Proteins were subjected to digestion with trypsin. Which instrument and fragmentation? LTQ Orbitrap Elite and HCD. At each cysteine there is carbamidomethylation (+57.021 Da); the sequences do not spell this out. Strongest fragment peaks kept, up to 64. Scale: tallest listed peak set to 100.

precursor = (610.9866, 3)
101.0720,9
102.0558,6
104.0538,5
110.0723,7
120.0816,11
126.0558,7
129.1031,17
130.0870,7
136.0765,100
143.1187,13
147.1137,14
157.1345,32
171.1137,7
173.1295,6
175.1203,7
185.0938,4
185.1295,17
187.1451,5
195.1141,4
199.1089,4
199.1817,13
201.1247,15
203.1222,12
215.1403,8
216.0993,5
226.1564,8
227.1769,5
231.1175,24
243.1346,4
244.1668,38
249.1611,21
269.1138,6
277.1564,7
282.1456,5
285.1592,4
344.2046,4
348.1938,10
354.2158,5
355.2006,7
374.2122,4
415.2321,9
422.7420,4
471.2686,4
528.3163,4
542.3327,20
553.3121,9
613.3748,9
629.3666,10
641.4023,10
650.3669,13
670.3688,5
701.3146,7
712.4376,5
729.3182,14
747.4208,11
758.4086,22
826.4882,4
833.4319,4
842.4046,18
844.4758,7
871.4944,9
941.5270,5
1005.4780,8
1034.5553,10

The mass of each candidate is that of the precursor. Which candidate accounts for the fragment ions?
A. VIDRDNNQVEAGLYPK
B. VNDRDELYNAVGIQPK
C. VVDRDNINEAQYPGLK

Answer: B, VNDRDELYNAVGIQPK.

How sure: 99%
Ions assigned:
imm(Y)	136.0765
y2	244.1668
y5	542.3327
b7	842.4046
y1-H2O	129.1031
b6	729.3182
y1	147.1137
y6	641.4023
imm(Q)	101.0720
b8	1005.4780
y2-H2O	226.1564
y1-NH3	130.0870
y3-NH3	355.2006
imm(E)	102.0558
y3-H2O	354.2158
y7	712.4376
y8	826.4882
int NAV	285.1592